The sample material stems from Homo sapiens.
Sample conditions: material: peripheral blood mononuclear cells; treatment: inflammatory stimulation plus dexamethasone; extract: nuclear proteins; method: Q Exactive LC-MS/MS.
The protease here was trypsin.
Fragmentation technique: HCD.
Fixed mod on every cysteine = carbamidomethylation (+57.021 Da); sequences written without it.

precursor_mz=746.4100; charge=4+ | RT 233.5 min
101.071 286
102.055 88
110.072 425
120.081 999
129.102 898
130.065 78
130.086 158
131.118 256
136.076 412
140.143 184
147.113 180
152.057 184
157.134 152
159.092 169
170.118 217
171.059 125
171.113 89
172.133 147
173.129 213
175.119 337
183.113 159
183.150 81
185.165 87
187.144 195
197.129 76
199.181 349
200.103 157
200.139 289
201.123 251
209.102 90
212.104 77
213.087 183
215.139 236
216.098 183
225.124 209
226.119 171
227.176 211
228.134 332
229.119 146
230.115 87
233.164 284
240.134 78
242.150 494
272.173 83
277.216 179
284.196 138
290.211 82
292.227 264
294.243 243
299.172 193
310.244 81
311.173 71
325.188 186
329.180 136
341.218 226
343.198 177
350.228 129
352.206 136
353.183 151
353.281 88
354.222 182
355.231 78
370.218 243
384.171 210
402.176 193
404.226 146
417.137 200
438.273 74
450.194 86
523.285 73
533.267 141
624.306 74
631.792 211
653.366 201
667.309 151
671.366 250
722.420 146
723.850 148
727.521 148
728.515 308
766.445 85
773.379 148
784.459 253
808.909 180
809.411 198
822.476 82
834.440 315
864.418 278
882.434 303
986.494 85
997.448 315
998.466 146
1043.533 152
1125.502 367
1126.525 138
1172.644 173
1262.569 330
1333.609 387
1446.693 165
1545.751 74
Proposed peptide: IQTLSQLLLNLQAVIAHQDSYVETQR selected as M+1 (90%)
Modified residues: none
Molecular formula: C131H217N37O42
Matched intensity: 40%
Protein match: Rho guanine nucleotide exchange factor 18 (ARHGEF18, Q6ZSZ5)
Residues: 992-1017
Organism: Homo sapiens
Measured neutral mass: 2981.611 Da (M+1 peak)
Matched peaks: 101.071: imm(Q), 102.055: imm(E), 110.072: imm(H), 136.076: imm(Y), 175.119: y1, 225.124: b2-NH3, 242.150: b2, 284.196: internal AVI, 299.172: internal QAV, 311.173: internal LSQ-H2O, 325.188: b3-H2O, 329.180: internal LSQ, 341.218: internal LLN, 343.198: b3, 355.231: internal QLL, 404.226: y3, 438.273: b4-H2O, 533.267: y4, 631.792: y10(2+), 653.366: b6-H2O, 667.309: y11(2+), 671.366: b6, 723.850: y12(2+), 766.445: b7-H2O, 773.379: y13(2+), 784.459: b7, 808.909: y14(2+), 809.411: y14(2+) iso1, 864.418: y7-H2O, 882.434: y7, 986.494: y17(2+), 997.448: y8, 1125.502: y9, 1262.569: y10, 1333.609: y11, 1446.693: y12, 1545.751: y13